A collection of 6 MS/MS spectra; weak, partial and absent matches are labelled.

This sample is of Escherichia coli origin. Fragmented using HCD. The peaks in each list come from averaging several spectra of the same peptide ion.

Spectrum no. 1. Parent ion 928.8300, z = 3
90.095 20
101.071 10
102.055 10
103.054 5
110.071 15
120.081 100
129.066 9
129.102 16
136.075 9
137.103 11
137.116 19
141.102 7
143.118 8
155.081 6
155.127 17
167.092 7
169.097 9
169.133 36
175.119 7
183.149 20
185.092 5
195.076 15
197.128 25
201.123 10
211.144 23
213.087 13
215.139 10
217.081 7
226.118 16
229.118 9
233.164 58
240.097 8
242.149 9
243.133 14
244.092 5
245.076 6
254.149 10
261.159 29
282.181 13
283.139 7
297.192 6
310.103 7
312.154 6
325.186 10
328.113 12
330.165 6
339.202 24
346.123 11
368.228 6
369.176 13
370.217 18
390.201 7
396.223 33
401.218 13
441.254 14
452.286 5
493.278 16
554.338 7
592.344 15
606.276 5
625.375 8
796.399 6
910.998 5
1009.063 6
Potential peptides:
#1 FLETD(cam)IPVFGIC(cam)LGH(cam)QLLALASGAK: 30%
#2 FLETDIPVFGIC(cam)LGH(cam)QLLALASGAK(cam): 20%
#3 FYDAVSTFKISLPTPIMSGVRTPTR: 15%
Peak annotations for the leading candidate:
261.16	b2
390.20	b3
129.10	y1-H2O
201.12	y2-NH3
233.16	a2
401.22	internal PVFG
101.07	immonium Q
102.06	immonium E
110.07	immonium H
120.08	immonium F

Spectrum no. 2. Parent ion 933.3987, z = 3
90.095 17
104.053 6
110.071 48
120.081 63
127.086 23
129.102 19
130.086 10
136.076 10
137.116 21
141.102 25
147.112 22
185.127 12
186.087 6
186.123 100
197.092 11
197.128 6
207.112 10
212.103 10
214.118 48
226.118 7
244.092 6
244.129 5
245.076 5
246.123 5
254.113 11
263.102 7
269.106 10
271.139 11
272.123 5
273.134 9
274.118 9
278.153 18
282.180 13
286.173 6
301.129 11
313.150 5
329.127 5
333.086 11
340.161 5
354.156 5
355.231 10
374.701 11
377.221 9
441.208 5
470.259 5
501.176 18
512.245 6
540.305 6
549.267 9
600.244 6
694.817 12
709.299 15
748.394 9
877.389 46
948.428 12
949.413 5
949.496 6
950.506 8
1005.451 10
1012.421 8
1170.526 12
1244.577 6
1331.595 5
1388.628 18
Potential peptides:
#1 NVGS(cam)FDNNDENVGSGMVGAPAC(cam)GDVMK: 90%
Peak annotations:
147.11	y1
278.15	y2
377.22	y3
549.27	y5
709.30	y6
877.39	y8
948.43	y9
1005.45	y10
214.12	b2
271.14	b3
129.10	y1-H2O
130.09	y1-NH3
197.09	b2-NH3
254.11	b3-NH3
186.12	a2
226.12	internal GAP
244.09	internal EN
244.13	internal VGS
245.08	internal DE
263.10	internal FD
272.12	internal GDV
329.13	internal PAC(cam)
333.09	internal C(cam)GD
501.18	internal PAC(cam)GD
600.24	internal PAC(cam)GDV
104.05	immonium M
120.08	immonium F

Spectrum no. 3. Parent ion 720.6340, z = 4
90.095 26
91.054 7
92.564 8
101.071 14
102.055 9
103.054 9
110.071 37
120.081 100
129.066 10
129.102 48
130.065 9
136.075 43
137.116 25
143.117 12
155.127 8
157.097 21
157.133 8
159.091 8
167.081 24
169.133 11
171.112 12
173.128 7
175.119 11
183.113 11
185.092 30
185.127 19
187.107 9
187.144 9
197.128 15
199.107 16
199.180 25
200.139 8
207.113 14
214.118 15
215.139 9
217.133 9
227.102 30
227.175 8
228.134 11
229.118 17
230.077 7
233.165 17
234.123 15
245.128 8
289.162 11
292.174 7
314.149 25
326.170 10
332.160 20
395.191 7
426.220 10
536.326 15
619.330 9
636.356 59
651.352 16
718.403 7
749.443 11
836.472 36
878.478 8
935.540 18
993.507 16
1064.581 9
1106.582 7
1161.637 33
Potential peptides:
#1 LIK(+8)YSDNGSTLSAVNFPEVSLPLHGGR: 90%
Peak annotations:
175.12	y1
289.16	y3
426.22	y4
636.36	y6
749.44	y7
836.47	y8
935.54	y9
1064.58	y10
1161.64	y11
227.18	b2
619.33	y6-NH3
199.18	a2
326.17	internal PEV
102.06	immonium E
110.07	immonium H
120.08	immonium F
136.08	immonium Y

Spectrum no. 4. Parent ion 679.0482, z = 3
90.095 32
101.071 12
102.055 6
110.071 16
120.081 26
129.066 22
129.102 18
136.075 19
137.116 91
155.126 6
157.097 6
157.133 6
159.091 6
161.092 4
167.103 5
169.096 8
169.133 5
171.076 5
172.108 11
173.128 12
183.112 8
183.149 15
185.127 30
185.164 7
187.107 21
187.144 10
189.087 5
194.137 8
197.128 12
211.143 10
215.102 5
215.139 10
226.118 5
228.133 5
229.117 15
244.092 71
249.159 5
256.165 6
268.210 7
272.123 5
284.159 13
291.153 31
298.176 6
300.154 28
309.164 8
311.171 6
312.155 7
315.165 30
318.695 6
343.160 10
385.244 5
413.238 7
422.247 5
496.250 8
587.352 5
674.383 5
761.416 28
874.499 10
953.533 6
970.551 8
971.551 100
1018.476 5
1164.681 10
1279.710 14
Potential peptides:
#1 AGDVITSLNGK(+8)PISSFAALR(+10): 99%
Peak annotations:
185.13	y1
587.35	y5
674.38	y6
761.42	y7
874.50	y8
971.55	y9
1164.68	y11
129.07	b2
244.09	b3
343.16	b4
953.53	y9-H2O
101.07	a2
315.17	a4
256.17	internal AAL
272.12	internal GDV
298.18	internal PIS
120.08	immonium F

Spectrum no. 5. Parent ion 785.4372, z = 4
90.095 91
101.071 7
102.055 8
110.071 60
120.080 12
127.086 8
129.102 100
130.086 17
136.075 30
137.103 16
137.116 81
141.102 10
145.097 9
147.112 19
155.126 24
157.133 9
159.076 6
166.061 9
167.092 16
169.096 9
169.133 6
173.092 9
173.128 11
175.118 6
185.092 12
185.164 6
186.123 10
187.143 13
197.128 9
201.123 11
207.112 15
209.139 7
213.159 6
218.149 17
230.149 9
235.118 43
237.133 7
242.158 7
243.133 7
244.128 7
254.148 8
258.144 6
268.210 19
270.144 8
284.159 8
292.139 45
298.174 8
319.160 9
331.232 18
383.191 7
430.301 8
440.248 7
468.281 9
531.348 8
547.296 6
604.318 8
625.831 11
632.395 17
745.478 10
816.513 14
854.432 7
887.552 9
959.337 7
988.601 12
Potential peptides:
#1 TK(cm)PHVNVGTIGHVDHGKTTLTAAITTVLAK: 90%
Peak annotations:
147.11	y1
218.15	y2
331.23	y3
430.30	y4
531.35	y5
632.40	y6
745.48	y7
816.51	y8
887.55	y9
988.60	y10
854.43	b16++
129.10	y1-H2O
130.09	y1-NH3
201.12	y2-NH3
270.14	b2-H2O
244.13	internal TAA
258.14	internal VGT
547.30	internal PHVNV
604.32	internal PHVNVG
110.07	immonium H

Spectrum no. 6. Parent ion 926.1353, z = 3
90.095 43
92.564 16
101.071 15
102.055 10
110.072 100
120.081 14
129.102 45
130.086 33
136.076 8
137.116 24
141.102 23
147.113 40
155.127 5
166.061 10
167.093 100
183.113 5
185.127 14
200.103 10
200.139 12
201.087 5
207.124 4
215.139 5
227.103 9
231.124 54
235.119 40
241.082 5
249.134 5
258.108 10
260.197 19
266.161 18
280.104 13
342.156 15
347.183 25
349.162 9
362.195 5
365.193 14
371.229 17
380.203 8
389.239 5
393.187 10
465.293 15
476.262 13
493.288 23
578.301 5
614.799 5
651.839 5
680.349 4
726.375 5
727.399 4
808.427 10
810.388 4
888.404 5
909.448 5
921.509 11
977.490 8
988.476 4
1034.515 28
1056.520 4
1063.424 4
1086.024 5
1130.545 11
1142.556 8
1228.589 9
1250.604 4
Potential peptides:
#1 KHNLPHNSLNFVFH(cam)GGSGSTAQEIK: 99%
Peak annotations:
147.11	y1
260.20	y2
389.24	y3
977.49	y10
1034.52	y11
1228.59	y12
614.80	y12++
1142.56	y21++
266.16	b2
380.20	b3
493.29	b4
727.40	b6
578.30	b10++
651.84	b11++
1130.55	b21++
129.10	y1-H2O
130.09	y1-NH3
371.23	y3-H2O
249.13	b2-NH3
362.20	b3-H2O
476.26	b4-NH3
1086.02	b20-H2O++
465.29	a4
349.16	internal PHN
365.19	internal HNL
101.07	immonium Q
102.06	immonium E
110.07	immonium H
120.08	immonium F